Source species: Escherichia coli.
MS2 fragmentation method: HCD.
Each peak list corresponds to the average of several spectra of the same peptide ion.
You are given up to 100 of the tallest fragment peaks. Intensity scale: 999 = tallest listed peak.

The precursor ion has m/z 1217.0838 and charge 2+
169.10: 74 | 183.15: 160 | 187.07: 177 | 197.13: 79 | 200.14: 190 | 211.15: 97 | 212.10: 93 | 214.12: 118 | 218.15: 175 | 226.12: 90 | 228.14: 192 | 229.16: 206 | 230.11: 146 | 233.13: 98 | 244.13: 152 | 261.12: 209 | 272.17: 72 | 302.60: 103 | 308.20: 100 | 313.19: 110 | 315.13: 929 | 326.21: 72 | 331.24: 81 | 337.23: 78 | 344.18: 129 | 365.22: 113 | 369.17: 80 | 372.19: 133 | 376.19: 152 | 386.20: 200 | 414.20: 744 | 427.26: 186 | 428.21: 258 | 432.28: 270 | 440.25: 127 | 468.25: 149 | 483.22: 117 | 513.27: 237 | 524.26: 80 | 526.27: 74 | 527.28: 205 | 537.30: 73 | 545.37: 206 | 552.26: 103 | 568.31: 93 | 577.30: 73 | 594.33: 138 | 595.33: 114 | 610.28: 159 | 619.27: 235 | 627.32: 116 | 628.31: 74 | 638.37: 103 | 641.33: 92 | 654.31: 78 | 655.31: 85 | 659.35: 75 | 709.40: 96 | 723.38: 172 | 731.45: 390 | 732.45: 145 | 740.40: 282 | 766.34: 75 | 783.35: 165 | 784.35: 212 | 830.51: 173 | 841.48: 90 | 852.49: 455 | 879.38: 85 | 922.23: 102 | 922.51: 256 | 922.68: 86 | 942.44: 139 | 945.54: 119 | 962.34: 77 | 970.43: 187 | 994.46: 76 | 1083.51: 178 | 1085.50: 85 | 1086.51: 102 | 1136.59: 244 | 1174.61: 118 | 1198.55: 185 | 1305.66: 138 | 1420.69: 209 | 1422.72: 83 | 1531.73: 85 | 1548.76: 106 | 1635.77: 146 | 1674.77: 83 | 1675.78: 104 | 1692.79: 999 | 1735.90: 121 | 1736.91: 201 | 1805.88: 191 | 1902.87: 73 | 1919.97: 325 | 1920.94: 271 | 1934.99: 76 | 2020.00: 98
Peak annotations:
218.15 → y2+
331.24 → y3+
432.28 → y4+
545.37 → y5+
731.45 → y6+
830.51 → y7+
945.54 → y8+
1174.61 → y10+
1305.66 → y11+
1420.69 → y12+
1548.76 → y13+
1635.77 → y14+
1692.79 → y15+
1805.88 → y16+
1920.94 → y17+
2020.00 → y18+
187.07 → b2+
315.13 → b3+
414.20 → b4+
513.27 → b5+
628.31 → b6+
200.14 → y2-H2O+
1531.73 → y13-NH3+
1674.77 → y15-H2O+
1675.78 → y15-NH3+
1902.87 → y17-H2O+
610.28 → b6-H2O+
723.38 → b7-H2O+
386.20 → a4+
228.14 → QV internal
427.26 → VVN(deam)I internal
732.45 → y6+ M+1
Rank 1: GEQVVN(deam)IGSQDMNDDVWLTLAK - confident, 99%
PTMs: deamidation on N6
Theoretical neutral mass: 2432.1530 Da
Intensity explained: 45%
Bond coverage: 18 of 21